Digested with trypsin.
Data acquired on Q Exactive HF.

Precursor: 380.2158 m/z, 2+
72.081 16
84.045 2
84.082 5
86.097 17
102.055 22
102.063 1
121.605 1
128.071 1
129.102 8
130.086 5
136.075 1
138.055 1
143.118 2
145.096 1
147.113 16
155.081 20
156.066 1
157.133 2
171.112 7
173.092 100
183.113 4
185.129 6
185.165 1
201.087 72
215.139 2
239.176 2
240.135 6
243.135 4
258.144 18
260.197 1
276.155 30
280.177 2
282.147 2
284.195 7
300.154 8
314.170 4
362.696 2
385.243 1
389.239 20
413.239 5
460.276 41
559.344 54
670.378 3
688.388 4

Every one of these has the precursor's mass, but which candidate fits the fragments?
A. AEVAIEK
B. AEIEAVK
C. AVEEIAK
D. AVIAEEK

It's A: AEVAIEK. Matched ions (b and y): 9 for A, 6 for B, 5 for C and 5 for D.

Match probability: 99%
Peak labels: 72.081: immonium V, 84.045: immonium E-H2O, 84.082: immonium K-NH3, 86.097: immonium L/I, 102.055: immonium E, 129.102: y1-H2O, 130.086: y1-NH3, 143.118: VA-CO internal, 147.113: y1, 157.133: AI-CO internal, 171.112: VA internal, 173.092: a2, 185.129: AI internal, 201.087: b2, 215.139: IE-CO internal, 243.135: IE internal, 258.144: y2-H2O, 276.155: y2, 280.177: y5^2, 282.147: b3-H2O, 284.195: VAI internal, 300.154: b3, 314.170: AIE internal, 389.239: y3, 413.239: EVAI internal, 460.276: y4, 559.344: y5, 670.378: y6-H2O, 688.388: y6